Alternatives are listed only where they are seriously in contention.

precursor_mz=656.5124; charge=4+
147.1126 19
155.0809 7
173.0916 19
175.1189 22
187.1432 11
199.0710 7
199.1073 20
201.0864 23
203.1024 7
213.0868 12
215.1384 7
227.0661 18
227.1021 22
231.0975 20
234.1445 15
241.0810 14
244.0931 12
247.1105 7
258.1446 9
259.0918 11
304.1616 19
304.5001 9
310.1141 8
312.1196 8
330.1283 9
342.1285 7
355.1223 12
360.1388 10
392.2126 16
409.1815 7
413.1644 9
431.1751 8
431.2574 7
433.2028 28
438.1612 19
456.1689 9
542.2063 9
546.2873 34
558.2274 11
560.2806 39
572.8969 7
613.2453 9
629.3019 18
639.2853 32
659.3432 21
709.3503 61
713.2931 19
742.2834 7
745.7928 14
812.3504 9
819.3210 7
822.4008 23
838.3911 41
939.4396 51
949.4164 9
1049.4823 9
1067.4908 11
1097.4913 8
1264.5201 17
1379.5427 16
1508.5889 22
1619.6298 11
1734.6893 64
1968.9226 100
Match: AETEEAEEPEEDGEEHVC(cys)VSASK, probability 85%
Molecular formula: C103H159N27O49S2; Calculated monoisotopic mass: 2622.0221 Da; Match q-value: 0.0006; Order not fixed by the main ion series: A1-E2, T3-E4, E5-E8, G13-E15, C18-V19, S20-A21
Fragment annotation: [(147.1126, "y1"), (173.0916, "a2"), (201.0864, "b2"), (234.1445, "y2"), (258.1446, "internal VSA"), (312.1196, "internal EEA-H2O"), (330.1283, "internal EEA"), (342.1285, "internal ETE-H2O"), (360.1388, "internal ETE"), (392.2126, "y4"), (413.1644, "b4-H2O"), (431.1751, "b4"), (542.2063, "b5-H2O"), (613.2453, "b6-H2O"), (713.2931, "y6"), (742.2834, "b7-H2O"), (745.7928, "y13-H2O^2"), (812.3504, "y7"), (819.3210, "y14^2"), (949.4164, "y8"), (1264.5201, "y11"), (1379.5427, "y12"), (1508.5889, "y13"), (1619.6298, "y14-H2O"), (1734.6893, "y15")]

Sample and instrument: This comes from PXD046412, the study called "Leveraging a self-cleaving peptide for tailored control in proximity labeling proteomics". This one is from Homo sapiens. Recorded for this sample: material: cells; extract: streptavidin pull-down of biotinylated proteins. Proteins were digested with trypsin. MS used: Q Exactive HF. Fragments with a clear isotope pattern were recalculated as singly charged ions.